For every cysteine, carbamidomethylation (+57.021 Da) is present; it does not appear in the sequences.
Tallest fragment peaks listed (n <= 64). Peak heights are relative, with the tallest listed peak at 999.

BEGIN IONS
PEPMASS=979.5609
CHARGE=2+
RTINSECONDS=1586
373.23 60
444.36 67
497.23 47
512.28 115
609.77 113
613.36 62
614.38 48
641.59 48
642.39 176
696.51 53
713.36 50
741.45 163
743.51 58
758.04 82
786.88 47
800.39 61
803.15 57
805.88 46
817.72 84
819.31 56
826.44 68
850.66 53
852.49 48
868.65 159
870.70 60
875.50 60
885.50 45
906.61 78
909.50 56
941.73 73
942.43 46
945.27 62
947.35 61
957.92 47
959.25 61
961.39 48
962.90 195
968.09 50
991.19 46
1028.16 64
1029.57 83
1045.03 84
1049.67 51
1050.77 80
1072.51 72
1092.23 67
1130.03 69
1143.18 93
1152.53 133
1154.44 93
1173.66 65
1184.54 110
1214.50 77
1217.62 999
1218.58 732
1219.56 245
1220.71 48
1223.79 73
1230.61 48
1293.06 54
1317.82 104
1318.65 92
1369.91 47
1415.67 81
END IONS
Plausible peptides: {"LQSDVVVPAPQSHQVLIK": "90%"}
PTMs: none | Chemical formula: C88H148N24O26 | Calculated mass: 1957.0997 Da | Intensity explained: 41% | Backbone bonds with an ion: 6 of 17 | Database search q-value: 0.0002 | Source protein: Quinone oxidoreductase (Cryz, Q6AYT0) | Location: 24-41 | Organism: Rattus norvegicus | Observed mass: 1957.107 Da
Peak identities: {"y3": 373.23, "b4": 444.36, "y11 2+": 609.77, "b6": 642.39, "a7": 713.36, "b7": 741.45, "y14 2+": 758.04, "b9": 909.50, "y9": 1049.67, "y11": 1217.62, "y11 M+1": 1218.58, "y13": 1415.67}

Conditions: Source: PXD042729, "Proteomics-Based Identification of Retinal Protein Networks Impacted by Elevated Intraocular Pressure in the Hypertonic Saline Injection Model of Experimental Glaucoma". Organism of origin: Rattus norvegicus. Sample details: strain: Brown Norway; material: retina. Proteins were subjected to digestion with trypsin. Data were collected on LTQ Orbitrap Velos. Fragment m/z values are accurate only to about 0.5.